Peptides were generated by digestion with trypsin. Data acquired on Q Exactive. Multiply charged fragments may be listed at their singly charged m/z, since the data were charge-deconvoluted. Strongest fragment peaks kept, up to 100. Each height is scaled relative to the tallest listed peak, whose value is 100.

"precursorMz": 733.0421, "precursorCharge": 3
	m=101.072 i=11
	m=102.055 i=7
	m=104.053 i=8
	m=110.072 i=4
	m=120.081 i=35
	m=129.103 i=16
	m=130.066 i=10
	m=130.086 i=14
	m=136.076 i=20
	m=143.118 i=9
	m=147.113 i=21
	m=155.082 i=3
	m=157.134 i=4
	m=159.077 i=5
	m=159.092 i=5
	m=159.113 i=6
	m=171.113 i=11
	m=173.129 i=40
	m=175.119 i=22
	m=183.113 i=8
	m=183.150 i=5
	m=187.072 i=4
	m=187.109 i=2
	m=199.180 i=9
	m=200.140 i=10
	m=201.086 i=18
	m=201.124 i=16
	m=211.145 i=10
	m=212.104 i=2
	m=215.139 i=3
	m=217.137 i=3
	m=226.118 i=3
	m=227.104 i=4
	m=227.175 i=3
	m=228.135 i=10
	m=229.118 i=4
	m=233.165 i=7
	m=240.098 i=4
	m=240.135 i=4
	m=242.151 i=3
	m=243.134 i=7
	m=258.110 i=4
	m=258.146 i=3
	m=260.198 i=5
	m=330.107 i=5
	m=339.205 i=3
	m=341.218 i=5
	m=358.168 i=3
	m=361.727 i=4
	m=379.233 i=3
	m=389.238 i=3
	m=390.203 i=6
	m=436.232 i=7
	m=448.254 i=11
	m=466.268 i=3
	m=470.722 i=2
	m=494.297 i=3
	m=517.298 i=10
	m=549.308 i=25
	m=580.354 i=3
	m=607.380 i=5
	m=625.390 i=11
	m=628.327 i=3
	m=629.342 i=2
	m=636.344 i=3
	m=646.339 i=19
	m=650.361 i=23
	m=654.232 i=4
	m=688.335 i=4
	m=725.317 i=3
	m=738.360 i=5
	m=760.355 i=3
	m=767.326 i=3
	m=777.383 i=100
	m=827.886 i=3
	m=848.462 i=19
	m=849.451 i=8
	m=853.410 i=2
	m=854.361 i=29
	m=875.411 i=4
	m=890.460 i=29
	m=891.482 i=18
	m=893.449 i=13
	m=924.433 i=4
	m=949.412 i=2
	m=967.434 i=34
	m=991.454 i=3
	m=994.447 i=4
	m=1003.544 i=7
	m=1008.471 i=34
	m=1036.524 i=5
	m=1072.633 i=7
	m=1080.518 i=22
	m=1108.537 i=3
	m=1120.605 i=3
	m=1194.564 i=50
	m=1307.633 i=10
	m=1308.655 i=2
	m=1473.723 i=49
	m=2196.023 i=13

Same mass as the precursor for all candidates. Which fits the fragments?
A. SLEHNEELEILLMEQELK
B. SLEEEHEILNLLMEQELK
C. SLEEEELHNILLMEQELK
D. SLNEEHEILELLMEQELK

Choice B, SLEEEHEILNLLMEQELK. How many b and y ions does each candidate match? 11 for A, 15 for B, 12 for C and 11 for D.

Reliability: confident, 99%
Peak labels:
101.07,immonium Q
102.06,immonium E
104.05,immonium M
110.07,immonium H
129.10,y1-H2O+
130.09,y1-NH3+
147.11,y1+
173.13,a2+
183.11,b2-H2O+
199.18,internal IL-CO
200.14,internal LN-CO
201.12,b2+
215.14,internal LE-CO
227.18,internal IL
228.14,internal LN
240.10,internal EQ-H2O
243.13,internal LE
258.11,internal EQ
260.20,y2+
341.22,internal ILN
389.24,y3+
517.30,y4+
628.33,y5-H2O+
646.34,y5+
725.32,b6+
760.36,y6-NH3+
777.38,y6+
854.36,b7+
890.46,y7+
949.41,b8-H2O+
967.43,b8+
1003.54,y8+
1080.52,b9+
1194.56,b10+
1307.63,b11+